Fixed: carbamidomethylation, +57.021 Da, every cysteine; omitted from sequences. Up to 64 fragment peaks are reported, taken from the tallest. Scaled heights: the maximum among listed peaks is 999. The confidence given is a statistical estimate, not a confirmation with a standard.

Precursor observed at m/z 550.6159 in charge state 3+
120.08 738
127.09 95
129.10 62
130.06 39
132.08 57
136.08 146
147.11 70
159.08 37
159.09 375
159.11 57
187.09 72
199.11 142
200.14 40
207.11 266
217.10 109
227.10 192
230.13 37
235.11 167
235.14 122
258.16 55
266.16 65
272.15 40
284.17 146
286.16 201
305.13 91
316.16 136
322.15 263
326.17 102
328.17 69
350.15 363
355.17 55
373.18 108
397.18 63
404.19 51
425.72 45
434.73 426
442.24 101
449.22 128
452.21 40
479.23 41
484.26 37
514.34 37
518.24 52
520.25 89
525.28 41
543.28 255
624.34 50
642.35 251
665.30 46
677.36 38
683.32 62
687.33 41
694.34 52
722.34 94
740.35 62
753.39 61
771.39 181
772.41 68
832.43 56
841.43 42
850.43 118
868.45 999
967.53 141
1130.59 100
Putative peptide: FSVWYVPEVTGTHK
Confidence: 0.99
Other candidates: n/a
Calculated monoisotopic mass: 1648.8249 Da; Error: +0.6 ppm; Bonds covered: 10 of 13; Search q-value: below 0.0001; Protein match: Filamin-A (FLNA, P21333); Measured neutral mass: 1648.826 Da; Peptide ends: one end was not made by the enzyme; Residues the ladder does not order: F1-S2, V3-W4, G11-T12
Ion assignments:
120.08 738 Imm-F
127.09 95 unknown
129.10 62 y1-H2O
130.06 39 unknown
132.08 57 unknown
136.08 146 Imm-Y
147.11 70 y1
159.08 37 internal TG
159.09 375 Imm-W
159.11 57 unknown
187.09 72 unknown
199.11 142 internal PE-CO
200.14 40 unknown
207.11 266 a2
217.10 109 b2-H2O
227.10 192 internal PE
230.13 37 unknown
235.11 167 b2
235.14 122 unknown
258.16 55 unknown
266.16 65 y2-H2O
272.15 40 y5++
284.17 146 y2
286.16 201 internal VW
305.13 91 unknown
316.16 136 b3-H2O
322.15 263 internal WY-CO
326.17 102 internal VPE
328.17 69 unknown
350.15 363 internal WY
355.17 55 internal SVW-H2O
373.18 108 internal SVW
397.18 63 internal TGTH
404.19 51 unknown
425.72 45 y8-H2O++
434.73 426 y8++
442.24 101 y4
449.22 128 internal VWY
452.21 40 unknown
479.23 41 unknown
484.26 37 y9++
514.34 37 unknown
518.24 52 unknown
520.25 89 b4
525.28 41 y5-H2O
543.28 255 y5
624.34 50 y6-H2O
642.35 251 y6
665.30 46 b5-H2O
677.36 38 unknown
683.32 62 b5
687.33 41 unknown
694.34 52 unknown
722.34 94 unknown
740.35 62 unknown
753.39 61 y7-H2O
771.39 181 y7
772.41 68 unknown
832.43 56 unknown
841.43 42 unknown
850.43 118 y8-H2O
868.45 999 y8
967.53 141 y9
1130.59 100 y10

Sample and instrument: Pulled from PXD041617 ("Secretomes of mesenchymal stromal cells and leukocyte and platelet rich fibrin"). Material from Homo sapiens was analysed. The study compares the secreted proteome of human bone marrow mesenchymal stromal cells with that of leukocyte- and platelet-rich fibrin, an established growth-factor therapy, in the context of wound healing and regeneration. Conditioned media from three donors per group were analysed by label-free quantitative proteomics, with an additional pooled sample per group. Conditions of this sample: material: L-PRF conditioned medium; extract: conditioned medium, 3 kDa ultrafiltration. The digesting enzyme was trypsin. Mass spectrometer: LTQ Orbitrap Elite. Fragmentation method: HCD.